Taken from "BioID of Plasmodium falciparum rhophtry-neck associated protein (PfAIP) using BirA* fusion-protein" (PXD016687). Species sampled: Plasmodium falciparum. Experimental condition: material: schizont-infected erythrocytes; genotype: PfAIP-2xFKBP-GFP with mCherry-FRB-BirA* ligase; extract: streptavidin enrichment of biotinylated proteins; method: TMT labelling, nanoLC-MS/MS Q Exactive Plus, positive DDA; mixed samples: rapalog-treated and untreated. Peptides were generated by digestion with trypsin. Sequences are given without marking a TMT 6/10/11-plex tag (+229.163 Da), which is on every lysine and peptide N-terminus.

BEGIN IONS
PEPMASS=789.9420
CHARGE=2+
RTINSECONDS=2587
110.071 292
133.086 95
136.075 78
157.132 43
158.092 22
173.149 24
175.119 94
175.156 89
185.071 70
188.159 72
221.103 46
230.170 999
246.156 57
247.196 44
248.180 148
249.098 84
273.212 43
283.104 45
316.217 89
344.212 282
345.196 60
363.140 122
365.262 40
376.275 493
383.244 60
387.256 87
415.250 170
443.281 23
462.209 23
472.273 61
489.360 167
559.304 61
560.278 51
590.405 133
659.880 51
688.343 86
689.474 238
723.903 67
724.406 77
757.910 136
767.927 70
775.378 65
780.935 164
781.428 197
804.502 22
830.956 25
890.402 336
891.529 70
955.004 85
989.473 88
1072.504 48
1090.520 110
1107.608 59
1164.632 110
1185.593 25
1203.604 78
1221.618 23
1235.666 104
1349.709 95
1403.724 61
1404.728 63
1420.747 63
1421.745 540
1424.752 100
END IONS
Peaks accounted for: 230.17: whole tag | 316.22: a1+ | 344.21: b1+ | 376.28: y1+ | 387.26: a2+ | 415.25: b2+ | 472.27: b3+ | 489.36: y2+ | 559.30: b4+ | 590.41: y3+ | 688.34: b5+ | 689.47: y4+ | 775.38: b6+ | 780.94: precursor-H2O++ | 781.43: precursor-NH3++ | 804.50: y5+ | 890.40: b7+ | 891.53: y6+ | 989.47: b8+ | 1072.50: b9-H2O+ | 1090.52: b9+ | 1107.61: y8+ | 1164.63: y9+ | 1185.59: b10-H2O+ | 1203.60: b10+ | 1235.67: y10+
Assignment: NAGSESDVTLK - 0.99
Mods: only the fixed ones | Monoisotopic mass: 1577.8666 Da | Intensity explained: 58% | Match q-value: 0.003 | From protein: High molecular weight rhoptry protein 2 (RhopH2, Q8I060) | Location: 112-122 | Taxon: Plasmodium falciparum | Measured neutral mass: 1577.869 Da | Cleavage: one end was not made by the enzyme | Stretches of unproven order: none